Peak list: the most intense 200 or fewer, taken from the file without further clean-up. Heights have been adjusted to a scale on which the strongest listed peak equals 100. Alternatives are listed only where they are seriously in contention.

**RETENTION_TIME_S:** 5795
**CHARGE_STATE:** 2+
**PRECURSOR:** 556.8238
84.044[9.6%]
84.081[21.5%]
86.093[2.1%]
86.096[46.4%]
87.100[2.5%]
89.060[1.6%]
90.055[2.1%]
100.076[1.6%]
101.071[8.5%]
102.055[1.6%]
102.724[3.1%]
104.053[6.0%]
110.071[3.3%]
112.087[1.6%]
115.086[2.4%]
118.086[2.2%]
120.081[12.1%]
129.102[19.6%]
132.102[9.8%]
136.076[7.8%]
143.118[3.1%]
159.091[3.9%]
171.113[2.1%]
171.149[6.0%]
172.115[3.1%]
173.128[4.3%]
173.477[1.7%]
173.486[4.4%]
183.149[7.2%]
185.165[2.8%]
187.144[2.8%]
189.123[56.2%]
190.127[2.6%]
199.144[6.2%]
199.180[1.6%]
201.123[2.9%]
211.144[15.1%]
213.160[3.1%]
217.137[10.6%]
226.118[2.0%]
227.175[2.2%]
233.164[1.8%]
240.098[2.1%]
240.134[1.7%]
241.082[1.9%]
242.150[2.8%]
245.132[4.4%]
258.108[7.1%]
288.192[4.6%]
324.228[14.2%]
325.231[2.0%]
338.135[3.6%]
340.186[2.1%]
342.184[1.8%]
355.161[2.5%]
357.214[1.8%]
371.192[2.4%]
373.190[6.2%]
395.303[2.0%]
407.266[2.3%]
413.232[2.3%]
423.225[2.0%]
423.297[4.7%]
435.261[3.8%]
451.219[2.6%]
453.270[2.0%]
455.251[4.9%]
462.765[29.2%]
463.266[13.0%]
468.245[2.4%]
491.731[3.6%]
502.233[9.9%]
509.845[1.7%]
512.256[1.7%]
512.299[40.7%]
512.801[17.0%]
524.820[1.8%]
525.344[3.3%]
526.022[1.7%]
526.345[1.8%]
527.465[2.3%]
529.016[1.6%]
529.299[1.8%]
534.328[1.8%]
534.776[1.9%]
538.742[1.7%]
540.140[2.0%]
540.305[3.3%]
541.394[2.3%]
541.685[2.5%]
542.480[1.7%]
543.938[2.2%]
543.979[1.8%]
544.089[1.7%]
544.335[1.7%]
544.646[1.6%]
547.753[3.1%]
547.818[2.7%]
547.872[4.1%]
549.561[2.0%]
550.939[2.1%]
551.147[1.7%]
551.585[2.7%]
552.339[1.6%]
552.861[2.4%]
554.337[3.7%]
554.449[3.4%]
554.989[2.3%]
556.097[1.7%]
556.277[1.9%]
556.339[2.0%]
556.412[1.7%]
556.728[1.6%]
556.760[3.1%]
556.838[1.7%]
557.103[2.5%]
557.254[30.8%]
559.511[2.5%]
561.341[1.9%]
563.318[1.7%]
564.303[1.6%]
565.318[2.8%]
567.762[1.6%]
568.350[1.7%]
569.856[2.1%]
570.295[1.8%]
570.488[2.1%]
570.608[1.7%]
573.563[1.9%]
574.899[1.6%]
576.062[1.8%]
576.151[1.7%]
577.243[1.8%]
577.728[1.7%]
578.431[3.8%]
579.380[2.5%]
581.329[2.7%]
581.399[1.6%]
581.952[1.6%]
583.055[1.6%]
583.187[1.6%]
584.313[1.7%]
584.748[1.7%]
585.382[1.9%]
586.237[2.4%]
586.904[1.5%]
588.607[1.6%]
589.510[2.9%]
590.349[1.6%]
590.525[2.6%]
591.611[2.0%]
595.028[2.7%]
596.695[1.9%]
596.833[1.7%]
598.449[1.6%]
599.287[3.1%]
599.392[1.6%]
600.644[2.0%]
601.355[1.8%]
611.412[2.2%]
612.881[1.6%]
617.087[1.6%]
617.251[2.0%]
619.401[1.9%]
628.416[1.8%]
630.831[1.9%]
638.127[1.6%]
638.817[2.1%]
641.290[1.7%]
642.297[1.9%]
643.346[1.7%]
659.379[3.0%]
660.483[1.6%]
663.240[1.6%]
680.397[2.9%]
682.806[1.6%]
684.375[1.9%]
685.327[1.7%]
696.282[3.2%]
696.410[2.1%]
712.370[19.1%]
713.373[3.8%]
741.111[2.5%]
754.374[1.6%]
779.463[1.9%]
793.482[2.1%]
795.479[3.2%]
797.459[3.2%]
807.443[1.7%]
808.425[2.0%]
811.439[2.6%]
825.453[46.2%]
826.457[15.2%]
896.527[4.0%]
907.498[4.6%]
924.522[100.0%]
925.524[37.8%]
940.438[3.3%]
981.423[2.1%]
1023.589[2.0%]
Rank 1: MLQEPLLVVA (secure, 99%)
Intensity explained: 50%
Bond coverage: 8 of 9
Protein: Dolichyl-diphosphooligosaccharide--protein glycosyltransferase subunit 1 (RPN1, P04843)
Protein positions: 435-444
Order not shown by the fragments: M1-L2
Ion assignments:
90.055 y1
189.123 y2
288.192 y3
611.412 y6
245.132 b2
373.190 b3
502.233 b4
599.287 b5
712.370 b6
825.453 b7
924.522 b8
1023.589 b9
171.113 y2-H2O
807.443 b7-H2O
808.425 b7-NH3
907.498 b8-NH3
217.137 a2
684.375 a6
797.459 a7
896.527 a8
547.818 p-H2O++
171.149 internal-VV-CO
183.149 internal-PL-CO
185.165 internal-LV-CO
199.144 internal-VV
199.180 internal-LL-CO
211.144 internal-PL
213.160 internal-LV
227.175 internal-LL
240.098 internal-QE-H2O
242.150 internal-LQ
258.108 internal-QE
324.228 internal-PLL
340.186 internal-EPL
355.161 internal-QEP
371.192 internal-LQE
423.297 internal-PLLV
453.270 internal-EPLL
468.245 internal-LQEP
84.044 imm. E-H2O
86.096 imm. L/I
101.071 imm. Q
102.055 imm. E
104.053 imm. M
87.100 imm. L/I isotope
190.127 y2 isotope
325.231 internal-PLL isotope
713.373 b6 isotope
826.457 b7 isotope
925.524 b8 isotope

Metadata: Biological source: Homo sapiens. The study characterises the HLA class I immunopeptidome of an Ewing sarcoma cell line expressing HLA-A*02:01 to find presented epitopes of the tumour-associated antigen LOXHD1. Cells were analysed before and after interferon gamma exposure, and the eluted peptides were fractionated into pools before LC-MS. Recorded for this sample: run type: fraction series; strain: SK-N-MC expressing HLA-A*02:01; material: cells; health: Ewing sarcoma; treatment: interferon gamma; dose: 100 IU/mL; time: 24 h; extract: HLA class I peptides (bb7.2 immunoprecipitation); fraction: 9. Enzyme: none (no digestion step). Recorded with HCD fragmentation (instrument: Orbitrap Fusion).